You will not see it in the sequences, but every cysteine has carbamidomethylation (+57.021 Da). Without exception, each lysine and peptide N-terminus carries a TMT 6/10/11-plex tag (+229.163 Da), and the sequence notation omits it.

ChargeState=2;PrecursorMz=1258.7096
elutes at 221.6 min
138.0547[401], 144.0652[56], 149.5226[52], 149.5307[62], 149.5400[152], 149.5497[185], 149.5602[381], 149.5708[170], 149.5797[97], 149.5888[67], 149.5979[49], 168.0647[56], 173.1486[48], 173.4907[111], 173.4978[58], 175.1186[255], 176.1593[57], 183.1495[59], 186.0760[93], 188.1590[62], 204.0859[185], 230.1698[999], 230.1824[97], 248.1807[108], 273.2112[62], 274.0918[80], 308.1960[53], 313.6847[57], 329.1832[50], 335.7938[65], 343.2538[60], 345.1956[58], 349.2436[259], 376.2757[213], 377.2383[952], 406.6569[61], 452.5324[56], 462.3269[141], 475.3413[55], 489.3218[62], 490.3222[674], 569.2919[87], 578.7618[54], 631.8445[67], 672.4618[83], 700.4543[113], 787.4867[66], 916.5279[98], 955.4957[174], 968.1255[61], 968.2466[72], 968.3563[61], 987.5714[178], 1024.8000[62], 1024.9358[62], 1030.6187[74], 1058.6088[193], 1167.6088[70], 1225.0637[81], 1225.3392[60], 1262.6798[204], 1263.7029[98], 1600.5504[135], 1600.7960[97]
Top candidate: FIPLSEAAPVPPIPNEQQLAR
Reliability: 0.99
Modified residues: only the fixed ones | Calculated mass: 2515.4001 Da | Share of listed intensity explained: 52% | Measured neutral mass: 2515.405 Da | Order not fixed by the main ion series: P3-L4, P9-V10, P11-I13, P14-A20
Assigned peaks: tag ion at 230.1698; b1 at 377.2383; b2 at 490.3222; a1 at 349.2436; y1 at 175.1186; y11 at 1262.6798; b8 at 1058.6088; b7 at 987.5714; y8 at 955.4957; a2 at 462.3269; b4 at 700.4543; b6 at 916.5279; int. PLSEAA at 569.2919; a4 at 672.4618; a8 at 1030.6187; y11++ at 631.8445; b5 at 787.4867; int. PPI at 308.1960

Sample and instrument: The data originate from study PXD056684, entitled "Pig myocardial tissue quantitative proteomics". This sample is of Sus scrofa domesticus origin. Conditions of this sample: strain: Large White; material: myocardial tissue. The protein sample was treated with trypsin for digestion. The peptide ions were fragmented by HCD; the mass spectrometer was Orbitrap Fusion.